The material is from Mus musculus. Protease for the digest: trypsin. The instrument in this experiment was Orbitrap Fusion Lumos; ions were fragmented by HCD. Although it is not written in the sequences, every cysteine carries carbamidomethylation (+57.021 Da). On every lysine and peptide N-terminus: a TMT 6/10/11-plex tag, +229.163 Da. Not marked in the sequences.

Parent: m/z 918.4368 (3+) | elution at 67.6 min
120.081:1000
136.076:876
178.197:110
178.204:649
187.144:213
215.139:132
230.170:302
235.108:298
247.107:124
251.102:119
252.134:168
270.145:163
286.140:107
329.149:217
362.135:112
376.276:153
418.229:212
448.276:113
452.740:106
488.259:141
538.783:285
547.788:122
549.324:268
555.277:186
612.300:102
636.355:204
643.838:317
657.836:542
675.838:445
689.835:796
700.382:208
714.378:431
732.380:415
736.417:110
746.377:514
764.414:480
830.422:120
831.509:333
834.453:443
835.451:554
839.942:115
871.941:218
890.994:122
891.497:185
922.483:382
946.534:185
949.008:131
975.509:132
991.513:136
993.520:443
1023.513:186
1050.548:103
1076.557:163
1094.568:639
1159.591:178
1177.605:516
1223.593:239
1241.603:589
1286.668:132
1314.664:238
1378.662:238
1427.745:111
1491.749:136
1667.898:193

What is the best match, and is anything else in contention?
#1 AFTSQASATM[Oxidation]HLPATIGDYTDFY 99%

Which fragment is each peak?
120.081: immonium F, 136.076: immonium Y, 187.144: TI-CO internal, 215.139: TI internal, 230.170: whole tag, 252.134: PAT-H2O internal, 270.145: PAT internal, 286.140: IGD internal, 329.149: y2, 448.276: b2, 549.324: b3, 555.277: PATIGD internal, 636.355: b4, 689.835: b11^2, 736.417: a5, 746.377: b12^2, 764.414: b5, 830.422: b14^2, 835.451: b6, 871.941: b15-H2O^2, 922.483: b7, 975.509: b8-H2O, 993.520: b8, 1023.513: b18^2, 1076.557: b9-H2O, 1094.568: b9, 1177.605: b10-CH4SO, 1223.593: b10-H2O, 1241.603: b10, 1314.664: b11-CH4SO, 1378.662: b11, 1427.745: b12-CH4SO, 1491.749: b12

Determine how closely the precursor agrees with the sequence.
The calculated m/z comes out at 918.4371, for an error of -0.3 ppm.

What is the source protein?
Fumarylacetoacetase (Fah, P35505), residues 106 to 128.